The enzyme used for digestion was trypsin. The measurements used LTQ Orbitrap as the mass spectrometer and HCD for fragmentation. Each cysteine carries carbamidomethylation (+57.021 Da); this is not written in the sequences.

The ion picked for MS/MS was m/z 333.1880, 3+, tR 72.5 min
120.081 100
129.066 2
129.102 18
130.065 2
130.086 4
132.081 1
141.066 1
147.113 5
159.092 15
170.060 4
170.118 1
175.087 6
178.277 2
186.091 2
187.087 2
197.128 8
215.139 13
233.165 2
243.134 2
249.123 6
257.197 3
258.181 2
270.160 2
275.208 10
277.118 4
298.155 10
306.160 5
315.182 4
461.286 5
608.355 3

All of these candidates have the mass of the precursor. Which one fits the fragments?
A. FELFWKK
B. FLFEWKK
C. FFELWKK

A.

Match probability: 0.99
Assignments:
- F immonium, 120.081
- y1-H2O, 129.102
- y1-NH3, 130.086
- y1, 147.113
- W immonium, 159.092
- EL-CO internal, 215.139
- EL internal, 243.134
- a2, 249.123
- y2-H2O, 257.197
- y2-NH3, 258.181
- y2, 275.208
- b2, 277.118
- WK internal, 315.182
- y3, 461.286
- y4, 608.355